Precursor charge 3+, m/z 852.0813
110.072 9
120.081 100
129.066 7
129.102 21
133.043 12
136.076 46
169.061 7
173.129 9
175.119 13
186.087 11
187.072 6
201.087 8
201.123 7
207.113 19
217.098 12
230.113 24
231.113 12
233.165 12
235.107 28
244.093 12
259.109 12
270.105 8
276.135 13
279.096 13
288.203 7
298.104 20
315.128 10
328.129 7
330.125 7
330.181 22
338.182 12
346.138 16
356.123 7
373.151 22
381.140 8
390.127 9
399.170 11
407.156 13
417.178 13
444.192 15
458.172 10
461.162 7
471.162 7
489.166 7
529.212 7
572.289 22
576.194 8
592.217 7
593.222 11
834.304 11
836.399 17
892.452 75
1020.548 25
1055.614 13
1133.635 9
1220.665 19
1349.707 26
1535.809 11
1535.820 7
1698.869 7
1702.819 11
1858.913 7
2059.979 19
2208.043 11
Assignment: FSIFSNC[Carbamidomethyl]YSVESIKPSIQEYR
Reliability: 0.99
Mods: carbamidomethylation on C7
Cleavages seen: 12 of 20
Order not shown by the fragments: F1-S2, I3-F4, S5-N6, S9-V10, P15-E19
Ions assigned: 120.081 [Imm-F], 892.452 [y7], 136.076 [Imm-Y], 235.107 [b2], 1349.707 [y11], 1020.548 [y8], 330.181 [b3-H2O], 2059.979 [y17], 207.113 [a2], 1220.665 [y10], 175.119 [y1], 133.043 [Imm-C(cam)], 217.098 [b2-H2O], 338.182 [y2], 1535.809 [y13], 173.129 [int. SI-CO], 1133.635 [y9], 1698.869 [y14], 1858.913 [y15], 201.123 [int. SI]

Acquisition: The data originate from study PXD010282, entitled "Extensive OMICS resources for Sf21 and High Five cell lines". The study covers Spodoptera frugiperda and Trichoplusia ni. Conditions of this sample: strain: Sf21; material: cells; extract: tryptic peptides, high pH reversed-phase prefractionated; method: MaxQuant Andromeda peak list, HCD FTMS. Peptides were generated by digestion with trypsin. These are deconvoluted peaks, so an ion of higher charge, the precursor included, can appear at its 1+ m/z.